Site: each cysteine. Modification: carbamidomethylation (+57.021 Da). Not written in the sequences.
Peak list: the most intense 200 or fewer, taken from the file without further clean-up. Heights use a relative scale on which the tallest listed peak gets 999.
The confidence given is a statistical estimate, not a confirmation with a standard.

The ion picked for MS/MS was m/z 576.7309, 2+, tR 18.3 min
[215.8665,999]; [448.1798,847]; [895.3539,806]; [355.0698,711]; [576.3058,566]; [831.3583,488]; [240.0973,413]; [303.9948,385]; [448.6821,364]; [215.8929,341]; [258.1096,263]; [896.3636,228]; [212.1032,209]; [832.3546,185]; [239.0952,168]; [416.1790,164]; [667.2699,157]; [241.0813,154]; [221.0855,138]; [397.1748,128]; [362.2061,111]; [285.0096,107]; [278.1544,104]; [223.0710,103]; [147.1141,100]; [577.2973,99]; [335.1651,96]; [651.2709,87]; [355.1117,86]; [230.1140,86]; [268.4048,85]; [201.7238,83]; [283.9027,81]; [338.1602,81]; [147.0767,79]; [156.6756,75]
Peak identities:
m/z 147.1141: y1
m/z 230.1140: a2
m/z 240.0973: b2-H2O
m/z 241.0813: b2-NH3
m/z 258.1096: b2
m/z 278.1544: y2
m/z 448.1798: y7 2+
m/z 448.6821: y7 2+ iso1
m/z 651.2709: y5
m/z 831.3583: y7-CH4SO
m/z 832.3546: y7-CH4SO iso1
m/z 895.3539: y7
m/z 896.3636: y7 iso1
Top hit: EQPM(ox)DEEMK
ID confidence: 0.85
Next best: EQPMDEEM(ox)K 0.10
Chemical formula: C45H73N11O20S2
Theoretical neutral mass: 1151.4475 Da
Mass error: -0.2 ppm
Cleavages seen: 4 of 8
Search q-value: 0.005
From protein: Sodium/potassium-transporting ATPase subunit alpha (atp1a3b, Q4KMK4)
Position in protein: 527-535
Species: Danio rerio
Order not fixed by the main ion series: E1-Q2, P3-M4, D5-E7

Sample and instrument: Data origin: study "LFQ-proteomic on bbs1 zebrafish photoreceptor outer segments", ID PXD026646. The sample was obtained from Danio rerio. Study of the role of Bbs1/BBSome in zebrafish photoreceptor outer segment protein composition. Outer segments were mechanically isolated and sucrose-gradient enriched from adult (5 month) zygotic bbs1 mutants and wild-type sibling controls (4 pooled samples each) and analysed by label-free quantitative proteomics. Experimental condition: material: photoreceptor outer segments (retina); genotype: bbs1 knockout; time: adult, 5 months; extract: sucrose gradient enriched outer segments. Digestion: trypsin. Instrument: Q Exactive HF, HCD.